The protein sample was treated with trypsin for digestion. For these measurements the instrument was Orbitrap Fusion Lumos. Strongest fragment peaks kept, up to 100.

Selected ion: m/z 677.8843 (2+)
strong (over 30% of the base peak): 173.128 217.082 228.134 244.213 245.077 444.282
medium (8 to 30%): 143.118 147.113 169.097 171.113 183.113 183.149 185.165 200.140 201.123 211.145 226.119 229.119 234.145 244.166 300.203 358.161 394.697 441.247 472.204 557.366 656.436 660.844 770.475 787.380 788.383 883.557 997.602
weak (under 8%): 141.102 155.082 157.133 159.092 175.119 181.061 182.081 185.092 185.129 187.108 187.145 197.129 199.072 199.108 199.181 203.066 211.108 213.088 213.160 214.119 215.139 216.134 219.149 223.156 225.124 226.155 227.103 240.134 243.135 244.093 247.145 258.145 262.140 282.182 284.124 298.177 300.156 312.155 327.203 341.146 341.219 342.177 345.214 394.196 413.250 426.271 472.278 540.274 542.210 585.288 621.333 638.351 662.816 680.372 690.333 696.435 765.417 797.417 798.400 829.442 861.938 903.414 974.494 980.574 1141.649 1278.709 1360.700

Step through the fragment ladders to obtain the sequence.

Taking the precursor at m/z 677.8843 with its charge of 2+, we get a neutral mass of 1353.754 Da.

y series (read from the C-terminus; start 19.018, water plus a proton):
y1 147.113: +128.095 = K
y2 234.145: +87.032 = S
y4 444.282: +210.137 = a gap that may be L/I + P (this step gives no order)
y5 557.366: +113.084 = L/I
y6 656.436: +99.070 = V
y7 770.475: +114.039 = N
y8 883.557: +113.082 = L/I
y9 997.602: +114.045 = N
From: last y ion; to: whole peptide (MH+); difference: 357.16 = a stretch that the mass alone does not identify

b series | from N-terminus | start H+ (1.007):
b2 245.077: +244.070 = a gap that may be D + E, or M(+15.99) + P (this step gives no order)
b3 358.161: +113.084 = L/I
b4 472.204: +114.043 = N
b5 585.288: +113.084 = L/I
b7 798.400: +213.112 = a gap that may be G + R, or N + V (this step gives no order)

So far the sequence reads (244.070 Da)LNLNVL(210.137 Da)SK, with masses in place of the unread parts. Any L could be I.

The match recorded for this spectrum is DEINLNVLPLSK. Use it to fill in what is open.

Gap 244.070 -> DE (244.070)
Gap 210.137 -> PL (210.137)
The whole peptide comes to 1353.750 Da, against 1353.754 measured.

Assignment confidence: 0.99
Fragment ions:
y4	444.282
b2	245.077
a2	217.082
y1	147.113
y2	234.145
y7	770.475
y9	997.602
y5	557.366
y8	883.557
y6	656.436
int NLNV	441.247
b3	358.161
b4	472.204
int LNV	327.203
int INL	341.219
y4-H2O	426.271
int PLS	298.177
y2-H2O	216.134
b7	798.400
y9-NH3	980.574
b5	585.288
int NLN	342.177